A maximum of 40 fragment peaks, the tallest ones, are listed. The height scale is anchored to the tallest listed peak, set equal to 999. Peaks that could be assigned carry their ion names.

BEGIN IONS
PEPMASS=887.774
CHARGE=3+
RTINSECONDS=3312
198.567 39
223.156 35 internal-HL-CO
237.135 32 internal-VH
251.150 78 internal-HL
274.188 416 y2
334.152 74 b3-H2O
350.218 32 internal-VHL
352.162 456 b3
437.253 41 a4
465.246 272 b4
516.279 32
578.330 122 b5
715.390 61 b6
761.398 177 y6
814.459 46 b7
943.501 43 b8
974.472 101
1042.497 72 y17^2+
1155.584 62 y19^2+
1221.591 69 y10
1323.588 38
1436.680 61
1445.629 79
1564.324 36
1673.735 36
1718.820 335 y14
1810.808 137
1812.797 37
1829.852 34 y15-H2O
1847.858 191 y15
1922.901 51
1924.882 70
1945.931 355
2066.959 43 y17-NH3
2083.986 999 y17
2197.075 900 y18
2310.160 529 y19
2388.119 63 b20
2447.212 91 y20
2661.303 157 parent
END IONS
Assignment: DVHLIHVEPERDFTPDLVC[+57.0215]DVR
ID confidence: 90%
Other possibilities: none in contention
Modified residues: carbamidomethylation on C19; Elemental formula: C116H181N33O37S; Monoisotopic mass: 2660.3017 Da; Share of listed intensity explained: 84%; Bonds covered: 10 of 21; Protein match: Proline--tRNA ligase (proS, A0A0B7H3D2); Order not shown by the fragments: D1-V2, P9-D12, F13-D16, L17-D20, V21-R22

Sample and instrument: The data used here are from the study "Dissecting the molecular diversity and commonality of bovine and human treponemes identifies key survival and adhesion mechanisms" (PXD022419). Conditions of this sample: organism: Treponema phagedenis; material: cell pellet. The digest was prepared with trypsin. The peptides were measured on Q Exactive.